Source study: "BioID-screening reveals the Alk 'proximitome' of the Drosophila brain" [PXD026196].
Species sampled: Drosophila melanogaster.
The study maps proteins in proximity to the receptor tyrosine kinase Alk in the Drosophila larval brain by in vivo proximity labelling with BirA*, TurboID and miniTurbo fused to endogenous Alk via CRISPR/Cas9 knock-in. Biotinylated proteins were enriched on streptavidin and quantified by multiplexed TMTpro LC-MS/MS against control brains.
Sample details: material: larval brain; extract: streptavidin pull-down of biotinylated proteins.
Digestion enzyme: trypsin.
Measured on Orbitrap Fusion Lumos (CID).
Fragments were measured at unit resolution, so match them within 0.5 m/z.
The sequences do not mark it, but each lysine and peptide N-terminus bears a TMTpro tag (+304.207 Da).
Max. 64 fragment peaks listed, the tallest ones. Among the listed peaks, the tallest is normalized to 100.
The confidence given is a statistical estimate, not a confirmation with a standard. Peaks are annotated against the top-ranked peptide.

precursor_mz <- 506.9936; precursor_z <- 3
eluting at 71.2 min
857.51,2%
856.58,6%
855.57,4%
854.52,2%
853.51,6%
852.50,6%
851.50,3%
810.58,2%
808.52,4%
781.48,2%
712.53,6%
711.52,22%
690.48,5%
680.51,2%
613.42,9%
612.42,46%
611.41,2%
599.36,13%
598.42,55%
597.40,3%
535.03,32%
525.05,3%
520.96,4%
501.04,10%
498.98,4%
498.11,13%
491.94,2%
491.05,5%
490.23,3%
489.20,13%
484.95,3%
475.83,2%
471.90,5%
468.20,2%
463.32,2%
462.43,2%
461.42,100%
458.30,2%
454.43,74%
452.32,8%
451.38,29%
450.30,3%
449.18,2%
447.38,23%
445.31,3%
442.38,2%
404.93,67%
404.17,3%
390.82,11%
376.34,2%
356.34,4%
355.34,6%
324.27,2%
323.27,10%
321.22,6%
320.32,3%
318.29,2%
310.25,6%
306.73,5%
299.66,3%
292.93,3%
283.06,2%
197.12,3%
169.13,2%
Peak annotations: y1 = 451.38, y2 = 598.42, y3 = 711.52, y4 = 810.58, y5 2+ = 454.43, b3 = 612.42, b4 2+ = 355.34, b5 = 808.52, b5 2+ = 404.93, b6 2+ = 461.42, b7 2+ = 535.03, precursor-H2O 3+ = 501.04, y1 isotope = 452.32, y2 isotope = 599.36, b3 isotope = 613.42, y3 isotope = 712.53
Best hit: HGLPVIFK
ID confidence: confident, 99%
Modifications: only the fixed ones
Formula: C61[13C]14H121N13[15N]4O15
Calculated mass: 1517.9579 Da
Error: +0.7 ppm
Share of listed intensity explained: 70%
Bonds covered: 5 of 7
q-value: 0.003
Taxon: Drosophila melanogaster
Precursor neutral mass: 1517.959 Da